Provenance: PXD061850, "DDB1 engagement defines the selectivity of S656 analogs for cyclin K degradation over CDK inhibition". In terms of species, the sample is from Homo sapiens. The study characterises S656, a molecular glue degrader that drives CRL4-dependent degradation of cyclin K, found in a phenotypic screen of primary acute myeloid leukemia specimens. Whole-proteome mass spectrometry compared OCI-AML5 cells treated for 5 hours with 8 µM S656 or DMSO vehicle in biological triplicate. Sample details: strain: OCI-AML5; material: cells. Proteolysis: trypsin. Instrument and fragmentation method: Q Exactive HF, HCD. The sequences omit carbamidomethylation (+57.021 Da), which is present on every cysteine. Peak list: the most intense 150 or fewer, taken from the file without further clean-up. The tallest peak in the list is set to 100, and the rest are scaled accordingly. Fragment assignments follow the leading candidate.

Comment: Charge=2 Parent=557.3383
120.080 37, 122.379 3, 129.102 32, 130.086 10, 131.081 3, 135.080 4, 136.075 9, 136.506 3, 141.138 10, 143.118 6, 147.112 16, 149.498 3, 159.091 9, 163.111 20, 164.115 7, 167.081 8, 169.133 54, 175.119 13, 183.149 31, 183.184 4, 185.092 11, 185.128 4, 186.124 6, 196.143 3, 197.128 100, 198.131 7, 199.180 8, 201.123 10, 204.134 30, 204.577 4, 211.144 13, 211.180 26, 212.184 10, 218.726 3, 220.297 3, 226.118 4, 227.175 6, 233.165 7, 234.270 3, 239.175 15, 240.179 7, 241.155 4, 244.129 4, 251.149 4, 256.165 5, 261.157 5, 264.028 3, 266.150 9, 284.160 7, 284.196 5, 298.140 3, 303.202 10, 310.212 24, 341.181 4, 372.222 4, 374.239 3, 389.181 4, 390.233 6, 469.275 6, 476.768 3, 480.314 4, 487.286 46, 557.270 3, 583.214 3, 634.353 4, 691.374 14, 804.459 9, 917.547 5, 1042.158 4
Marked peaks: y1 +K = 147.11, y2 +G = 204.13, y3 +V = 303.20, y4 +S = 390.23, y5 +P = 487.29, y6 +F = 634.35, y7 +G = 691.37, y8 +I = 804.46, y9 +L = 917.55, b2 +[Delta:H(2)C(2)]-VA = 197.13, b3 +L = 310.21, b5 +IG = 480.31, y1-H2O = 129.10, y1-NH3 = 130.09, y2-H2O = 186.12, y4-H2O = 372.22, y5-H2O = 469.28, a2 = 169.13, internal PS-H2O = 167.08, internal PS = 185.09, internal AL = 185.13, internal LI-CO = 199.18, internal SVG-H2O = 226.12, internal LI = 227.18, internal SVG = 244.13, internal PSV-H2O = 266.15, internal PSV = 284.16, internal LIG = 284.20, internal PSVG = 341.18, internal GFPS = 389.18, Imm-F = 120.08, b2 13C = 198.13
Match: [Delta:H(2)C(2)]-VALIGFPSVGK, 90%
Modifications: an acetaldehyde adduct on the N-terminus
Explained intensity: 65%
Taxon: Homo sapiens
Measured neutral mass: 1112.662 Da
Order not fixed by the main ion series: V1-A2